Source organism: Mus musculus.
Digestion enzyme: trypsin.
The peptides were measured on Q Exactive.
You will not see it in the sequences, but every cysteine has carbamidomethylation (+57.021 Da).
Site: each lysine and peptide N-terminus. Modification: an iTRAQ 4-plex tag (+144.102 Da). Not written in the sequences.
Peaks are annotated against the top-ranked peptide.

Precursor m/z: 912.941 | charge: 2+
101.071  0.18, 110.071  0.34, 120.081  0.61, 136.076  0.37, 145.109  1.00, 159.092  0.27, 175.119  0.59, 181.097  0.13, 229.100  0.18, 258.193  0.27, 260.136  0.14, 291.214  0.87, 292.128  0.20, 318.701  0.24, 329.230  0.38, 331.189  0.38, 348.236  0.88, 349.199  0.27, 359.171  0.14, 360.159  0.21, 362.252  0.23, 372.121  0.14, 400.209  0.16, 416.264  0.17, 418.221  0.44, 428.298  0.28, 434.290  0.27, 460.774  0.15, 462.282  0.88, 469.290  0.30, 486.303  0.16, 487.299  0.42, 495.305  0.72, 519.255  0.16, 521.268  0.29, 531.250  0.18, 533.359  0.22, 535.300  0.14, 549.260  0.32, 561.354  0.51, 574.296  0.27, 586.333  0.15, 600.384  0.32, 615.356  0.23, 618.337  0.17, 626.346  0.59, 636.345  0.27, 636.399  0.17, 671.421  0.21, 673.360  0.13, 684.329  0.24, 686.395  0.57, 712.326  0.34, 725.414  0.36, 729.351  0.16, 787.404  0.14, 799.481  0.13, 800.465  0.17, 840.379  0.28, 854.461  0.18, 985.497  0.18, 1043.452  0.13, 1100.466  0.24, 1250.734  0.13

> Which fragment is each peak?
y(1) (291.214), y(2) (348.236), y(3) (495.305), y(4) (626.346), y(5) (725.414), y(6) (854.461), y(7) (985.497), b(1) (331.189), b(2) (418.221), b(3) (549.260), b(4) (712.326), b(5) (840.379), b(7) (1100.466), b(2)-18 (400.209), b(3)-18 (531.250), a(3) (521.268), a(4) (684.329), MEV internal (360.159), imm. Q (101.071), imm. F (120.081), imm. Y (136.076), imm. W (159.092), tag ion (145.109)

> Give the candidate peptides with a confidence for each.
WSMYQMEVMFGK
Match probability: 99%

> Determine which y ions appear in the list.
y1, y2, y3, y4, y5, y6 and y7.

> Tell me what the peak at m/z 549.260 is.
The identity of the m/z 549.260 peak is b(3): the first 3 residues (WSM), charge 1+.